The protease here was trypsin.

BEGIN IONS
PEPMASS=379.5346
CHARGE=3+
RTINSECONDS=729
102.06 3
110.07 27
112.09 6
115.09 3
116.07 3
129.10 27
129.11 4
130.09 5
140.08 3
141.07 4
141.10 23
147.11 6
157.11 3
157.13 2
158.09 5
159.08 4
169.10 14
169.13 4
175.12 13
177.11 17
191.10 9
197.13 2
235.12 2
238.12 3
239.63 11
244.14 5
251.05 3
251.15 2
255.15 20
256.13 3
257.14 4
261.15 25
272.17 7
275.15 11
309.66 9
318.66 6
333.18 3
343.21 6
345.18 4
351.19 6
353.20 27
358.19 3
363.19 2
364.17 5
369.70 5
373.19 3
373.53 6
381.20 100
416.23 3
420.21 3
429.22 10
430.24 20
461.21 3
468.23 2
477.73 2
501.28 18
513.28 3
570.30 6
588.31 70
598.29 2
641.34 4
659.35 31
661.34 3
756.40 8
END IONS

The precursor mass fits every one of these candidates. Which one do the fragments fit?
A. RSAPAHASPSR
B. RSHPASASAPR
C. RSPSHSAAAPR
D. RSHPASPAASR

B

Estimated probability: 99%
Fragment annotation:
381.20 b3
588.31 y6
659.35 y7
353.20 a3
110.07 imm. H
141.10 int. PA-CO
430.24 y4
255.15 y2-NH3
501.28 y5
169.10 int. PA
175.12 y1
239.63 b4++
275.15 b5++
191.10 b3++
309.66 b6-H2O++
756.40 y8
272.17 y2
318.66 b6++
373.53 precursor-H2O+++
112.09 imm. R-NH3
343.21 y3
570.30 y6-H2O
244.14 b2
158.09 y1-NH3
364.17 b3-NH3
369.70 y8-H2O++
641.34 y7-H2O
159.08 int. AS
345.18 b7-H2O++
141.07 int. AS-H2O
129.11 a1
256.13 int. PAS
238.12 int. PAS-H2O
157.11 y1-H2O
235.12 int. HP
363.19 b3-H2O